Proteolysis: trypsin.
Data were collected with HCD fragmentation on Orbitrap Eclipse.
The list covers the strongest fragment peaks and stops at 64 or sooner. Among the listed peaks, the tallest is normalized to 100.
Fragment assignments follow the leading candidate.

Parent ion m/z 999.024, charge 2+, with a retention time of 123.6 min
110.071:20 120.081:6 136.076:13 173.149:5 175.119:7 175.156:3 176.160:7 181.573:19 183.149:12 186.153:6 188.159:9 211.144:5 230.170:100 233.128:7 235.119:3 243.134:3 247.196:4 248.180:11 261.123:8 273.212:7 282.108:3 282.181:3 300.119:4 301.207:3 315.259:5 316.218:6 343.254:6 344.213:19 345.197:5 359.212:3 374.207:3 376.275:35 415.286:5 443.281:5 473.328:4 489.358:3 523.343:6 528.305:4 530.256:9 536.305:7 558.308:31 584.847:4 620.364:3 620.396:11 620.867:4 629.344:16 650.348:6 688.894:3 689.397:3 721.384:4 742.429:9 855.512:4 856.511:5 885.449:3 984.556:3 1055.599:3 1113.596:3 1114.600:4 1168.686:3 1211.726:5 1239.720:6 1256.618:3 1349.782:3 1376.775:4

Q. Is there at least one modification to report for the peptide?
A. Yes, specifically a TMT 6/10/11-plex tag on the N-terminus, carbamidomethylation on C12 and a TMT 6/10/11-plex tag on K13.

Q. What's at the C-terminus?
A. Lysine (K)

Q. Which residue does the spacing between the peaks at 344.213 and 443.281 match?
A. The gap comes to 99.068. The residue that fits is valine (V), residue mass 99.068.

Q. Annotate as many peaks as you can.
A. immonium Y 136.076, cleaved tag 230.170, a(1) 316.218, b(1) 344.213, y(1) 376.275, a(2) 415.286, b(2) 443.281, y(2) 536.305, b(3) 558.308, b(4) 629.344, y(3) 650.348, y(4) 721.384, b(5) 742.429, b(6) 855.512, b(7) 984.556, b(8) 1113.596, b(8) M+1 1114.600

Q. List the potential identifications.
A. (+229.16)-NVDAILEEYANC(+57.02)K(+229.16)
Estimated confidence: 99%

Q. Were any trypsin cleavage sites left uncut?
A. Missed cleavages: none.

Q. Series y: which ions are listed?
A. y1, y2, y3 and y4.

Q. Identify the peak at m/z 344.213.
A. That's b(1) at m/z 344.213, in other words the first residue (N), charge 1+.